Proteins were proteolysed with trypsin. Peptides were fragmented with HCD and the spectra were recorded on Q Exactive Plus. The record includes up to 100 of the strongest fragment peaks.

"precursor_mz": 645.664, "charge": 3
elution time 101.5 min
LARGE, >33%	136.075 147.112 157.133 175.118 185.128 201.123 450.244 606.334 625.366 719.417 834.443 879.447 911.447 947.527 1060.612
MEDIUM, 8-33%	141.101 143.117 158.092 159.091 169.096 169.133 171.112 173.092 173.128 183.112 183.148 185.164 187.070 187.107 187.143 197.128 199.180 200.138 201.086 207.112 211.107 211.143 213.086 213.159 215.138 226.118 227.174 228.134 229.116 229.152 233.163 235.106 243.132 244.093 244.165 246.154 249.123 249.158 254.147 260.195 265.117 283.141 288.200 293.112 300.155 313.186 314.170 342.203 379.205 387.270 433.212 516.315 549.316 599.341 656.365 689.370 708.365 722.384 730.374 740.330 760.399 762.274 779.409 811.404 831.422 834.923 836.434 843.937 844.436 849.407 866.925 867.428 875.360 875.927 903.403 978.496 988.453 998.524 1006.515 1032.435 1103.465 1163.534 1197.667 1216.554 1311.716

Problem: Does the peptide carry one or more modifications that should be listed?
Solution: The answer is yes: oxidation on M5.

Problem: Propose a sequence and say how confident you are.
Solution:
1) IAEYM[Oxidation]NHLIDIGVAGFR (0.99)

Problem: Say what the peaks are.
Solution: [(136.075, "immonium Y"), (143.117, "internal-IG-CO"), (157.133, "a2"), (158.092, "y1-NH3"), (171.112, "internal-IG"), (173.092, "internal-AE-CO"), (175.118, "y1"), (185.128, "b2"), (199.180, "internal-LI-CO"), (201.086, "internal-AE"), (201.123, "internal-ID-CO"), (227.174, "internal-LI"), (228.134, "internal-GVA"), (229.116, "internal-ID"), (265.117, "internal-EY-CO"), (293.112, "internal-EY"), (314.170, "b3"), (342.203, "internal-LID"), (379.205, "y3"), (450.244, "y4"), (549.316, "y5"), (599.341, "y11^2"), (606.334, "y6"), (656.365, "y12^2"), (719.417, "y7"), (779.409, "y14-CH4SO^2"), (811.404, "y14^2"), (834.443, "y8"), (866.925, "y15-H2O^2"), (867.428, "y15-H2O^2+i"), (875.360, "b7"), (875.927, "y15^2"), (879.447, "y16-CH4SO^2"), (911.447, "y16^2"), (947.527, "y9"), (988.453, "b8"), (1060.612, "y10"), (1197.667, "y11"), (1216.554, "b10"), (1311.716, "y12")]